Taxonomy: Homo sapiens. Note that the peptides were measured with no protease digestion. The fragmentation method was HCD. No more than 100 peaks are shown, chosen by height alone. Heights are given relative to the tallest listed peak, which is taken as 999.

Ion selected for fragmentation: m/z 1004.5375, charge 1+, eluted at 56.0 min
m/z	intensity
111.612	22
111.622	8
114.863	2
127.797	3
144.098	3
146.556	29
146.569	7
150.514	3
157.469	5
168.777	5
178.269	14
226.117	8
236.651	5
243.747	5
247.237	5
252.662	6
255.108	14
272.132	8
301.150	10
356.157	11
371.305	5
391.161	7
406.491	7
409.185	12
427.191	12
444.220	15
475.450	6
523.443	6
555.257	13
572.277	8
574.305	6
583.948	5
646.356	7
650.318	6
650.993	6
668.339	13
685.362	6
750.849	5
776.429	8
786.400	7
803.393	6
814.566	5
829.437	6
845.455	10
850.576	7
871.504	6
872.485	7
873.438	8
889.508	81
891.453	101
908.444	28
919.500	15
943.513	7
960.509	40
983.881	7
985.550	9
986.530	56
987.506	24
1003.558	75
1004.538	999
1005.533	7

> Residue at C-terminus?
Leucine or isoleucine, L/I.

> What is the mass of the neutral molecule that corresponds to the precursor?
1003.530 Da, where the mass equals 1 times (m/z − 1.00728).

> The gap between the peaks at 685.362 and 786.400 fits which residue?
The residue matching the gap of 101.038 is threonine (T), residue mass 101.048.

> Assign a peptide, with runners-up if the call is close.
DRTAQLTSL (99%)

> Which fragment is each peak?
272.132 b2 | 301.150 int TAQ | 427.191 b4-17 | 444.220 b4 | 555.257 b5-17 | 572.277 b5 | 668.339 b6-17 | 685.362 b6 | 786.400 b7 | 871.504 y8-18 | 872.485 y8-17 | 873.438 b8 | 889.508 y8 | 986.530 p-18 | 987.506 p-17 | 1004.538 p | 1005.533 p 13C

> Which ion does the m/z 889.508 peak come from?
The ion at m/z 889.508 is y8, corresponding to the last 8 residues (RTAQLTSL), charge 1+.

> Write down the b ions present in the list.
b2, b4, b5, b6, b7 and b8.

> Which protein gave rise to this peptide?
Myotubularin (MTM1, Q13496), residues 380 to 388; number of other genes with the same peptide: 2.

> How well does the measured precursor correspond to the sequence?
The calculated m/z equals 1004.5371; accordingly, the error equals +0.4 ppm.